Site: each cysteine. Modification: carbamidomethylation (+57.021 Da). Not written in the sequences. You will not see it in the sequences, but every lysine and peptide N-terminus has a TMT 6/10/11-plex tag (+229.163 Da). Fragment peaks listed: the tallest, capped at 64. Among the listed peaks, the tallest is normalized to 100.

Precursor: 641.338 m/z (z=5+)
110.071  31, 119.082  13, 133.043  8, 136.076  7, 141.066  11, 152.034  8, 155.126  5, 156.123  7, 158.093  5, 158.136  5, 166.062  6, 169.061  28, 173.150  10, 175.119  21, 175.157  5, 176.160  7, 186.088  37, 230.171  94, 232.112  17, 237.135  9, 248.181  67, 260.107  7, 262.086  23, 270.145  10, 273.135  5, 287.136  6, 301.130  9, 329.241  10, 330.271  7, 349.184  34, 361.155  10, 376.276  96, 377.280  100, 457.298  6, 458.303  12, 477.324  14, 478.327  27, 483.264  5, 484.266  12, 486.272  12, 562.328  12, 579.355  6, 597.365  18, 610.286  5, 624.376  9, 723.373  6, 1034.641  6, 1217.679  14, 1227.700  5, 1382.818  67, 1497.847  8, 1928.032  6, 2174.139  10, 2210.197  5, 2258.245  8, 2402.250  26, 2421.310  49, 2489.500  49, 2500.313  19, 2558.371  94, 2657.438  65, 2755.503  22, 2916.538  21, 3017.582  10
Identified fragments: 230.171 is whole tag; 1382.818 is y8; 349.184 is y3; 110.071 is imm H; 175.119 is y1; 2174.139 is y15-H2O; 1497.847 is y9; 133.043 is imm C(cam); 136.076 is imm Y; 1928.032 is y13; 158.093 is y1-NH3
Top hit: GQTCVVHYTGMLEDGKKFDSSR 60%; alternatively another sequence or form 40%
Observed mass: 3201.654 Da

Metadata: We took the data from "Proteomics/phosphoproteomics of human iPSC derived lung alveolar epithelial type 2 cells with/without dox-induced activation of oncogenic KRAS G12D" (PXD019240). Sample from Homo sapiens. Sample conditions: strain: iPSC line with NKX2-1 GFP and SFTPC tdTomato reporters; material: iPSC-derived alveolar epithelial type 2 cells; genotype: doxycycline-inducible KRAS G12D in AAVS1; extract: whole proteome; tmt mix: doxycycline vs vehicle. The protease here was trypsin. Data acquired on Q Exactive HF-X. Where isotope peaks gave a fragment's charge, it was converted to its singly charged m/z.